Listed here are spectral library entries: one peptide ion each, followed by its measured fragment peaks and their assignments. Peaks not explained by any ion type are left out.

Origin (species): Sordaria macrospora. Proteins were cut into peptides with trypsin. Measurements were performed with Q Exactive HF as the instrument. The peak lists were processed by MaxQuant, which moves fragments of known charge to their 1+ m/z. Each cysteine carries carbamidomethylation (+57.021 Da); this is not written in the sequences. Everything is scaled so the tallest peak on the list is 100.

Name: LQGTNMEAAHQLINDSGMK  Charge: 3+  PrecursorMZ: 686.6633
peak 147.1130 / 62 = y1
peak 186.0884 / 12 = internal-QG
peak 214.1556 / 14 = a2
peak 225.1239 / 77 = b2-17
peak 242.1504 / 86 = b2
peak 266.1252 / 15 = internal-HQ
peak 273.1199 / 18 = internal-GTN
peak 278.1532 / 18 = y2
peak 335.1752 / 27 = y3
peak 422.2090 / 100 = y4
peak 537.2358 / 20 = y5
peak 651.2746 / 39 = y6
peak 764.3631 / 41 = y7
peak 877.4476 / 50 = y8
peak 988.4772 / 22 = y9-17
peak 1005.5000 / 32 = y9
peak 1142.5566 / 37 = y10
peak 1213.5981 / 17 = y11
Reliability: 0.99

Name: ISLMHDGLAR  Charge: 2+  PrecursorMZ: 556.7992
peak 86.0971 / 100 = L/I immonium
peak 110.0718 / 20 = H immonium
peak 173.1297 / 7 = a2
peak 175.1194 / 7 = y1
peak 201.1242 / 9 = b2
peak 296.1974 / 5 = b3-18
peak 416.2603 / 9 = y4
peak 531.2965 / 5 = y5
peak 668.3487 / 30 = y6
peak 799.3839 / 7 = y7
Reliability: 0.99